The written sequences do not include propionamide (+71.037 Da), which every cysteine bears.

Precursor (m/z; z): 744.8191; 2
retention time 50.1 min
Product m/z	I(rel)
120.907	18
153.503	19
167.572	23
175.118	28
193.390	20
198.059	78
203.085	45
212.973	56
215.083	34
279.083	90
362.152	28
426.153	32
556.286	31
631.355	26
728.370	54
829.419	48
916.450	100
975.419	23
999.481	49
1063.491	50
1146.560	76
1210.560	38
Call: MM[Oxidation]FM[Oxidation]STATAFYR (0.55); alternatively M[Oxidation]MFM[Oxidation]STATAFYR (0.45)
The doubt is over which residue is modified.
Protein: Microsomal glutathione S-transferase 1 (MGST1, F1MXY2)
Taxon: Bos taurus
Observed mass: 1487.624 Da
Annotated peaks (top candidate): y1 at 175.118, b2-CH4SO at 215.083, b2 at 279.083, b3-CH4SO at 362.152, b3 at 426.153, y4 at 556.286, y6 at 728.370, y7 at 829.419, y8 at 916.450, y9 at 1063.491, y10-CH4SO at 1146.560, y10 at 1210.560

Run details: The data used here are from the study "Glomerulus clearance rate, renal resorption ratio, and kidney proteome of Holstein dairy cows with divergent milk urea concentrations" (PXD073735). Source organism: Bos taurus. Sample details: strain: German Holstein; material: kidney cortex and medulla; medium: total mixed ration, 15% crude protein. Protein digestion was performed with trypsin. The mass spectrometer used for acquisition was Q Exactive HF.